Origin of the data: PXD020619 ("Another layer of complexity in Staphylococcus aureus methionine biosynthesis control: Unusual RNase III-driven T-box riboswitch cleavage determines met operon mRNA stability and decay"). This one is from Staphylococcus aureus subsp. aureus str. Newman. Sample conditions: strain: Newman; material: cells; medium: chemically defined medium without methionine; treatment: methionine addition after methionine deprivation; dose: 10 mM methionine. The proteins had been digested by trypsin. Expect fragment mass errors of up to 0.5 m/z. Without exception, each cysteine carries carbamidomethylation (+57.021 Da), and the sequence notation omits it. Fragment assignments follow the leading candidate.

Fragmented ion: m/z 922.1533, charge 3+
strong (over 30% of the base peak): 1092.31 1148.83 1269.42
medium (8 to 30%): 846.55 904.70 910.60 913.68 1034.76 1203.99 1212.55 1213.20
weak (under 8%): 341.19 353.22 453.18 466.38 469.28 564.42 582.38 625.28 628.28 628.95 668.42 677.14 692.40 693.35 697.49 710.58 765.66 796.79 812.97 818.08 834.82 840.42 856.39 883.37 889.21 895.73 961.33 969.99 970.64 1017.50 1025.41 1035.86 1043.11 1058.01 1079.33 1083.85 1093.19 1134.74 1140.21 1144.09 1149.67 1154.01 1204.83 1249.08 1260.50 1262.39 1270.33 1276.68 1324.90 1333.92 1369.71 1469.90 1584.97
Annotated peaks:
1269.42,y(21)^2
1092.31,y(18)^2
1148.83,y(19)^2
1034.76,y(17)^2
1212.55,y(20)^2
1203.99,y(20)-H2O^2 or y(20)-NH3^2
846.55,y(21)^3
904.70,y(15)-H2O^2
913.68,y(15)^2
856.39,y(14)^2
969.99,y(16)^2
889.21,y(22)^3
1058.01,b(18)^2
341.19,b(3)
582.38,b(5)
469.28,b(4)
812.97,y(13)^2
697.49,b(6)
Suggested sequence: VQLQLDELNSQLQELEAYR[+10.0083]IESK[+8.0142]
Estimated probability: 99%
Runners-up: nothing close
Chemical formula: C107[13C]12H196N26[15N]6O42
Calculated mass: 2763.4410 Da
Share of listed intensity explained: 69%
Backbone bonds with an ion: 11 of 22
Protein match: Uncharacterized protein (NWMN_0039, A0A0H3K673)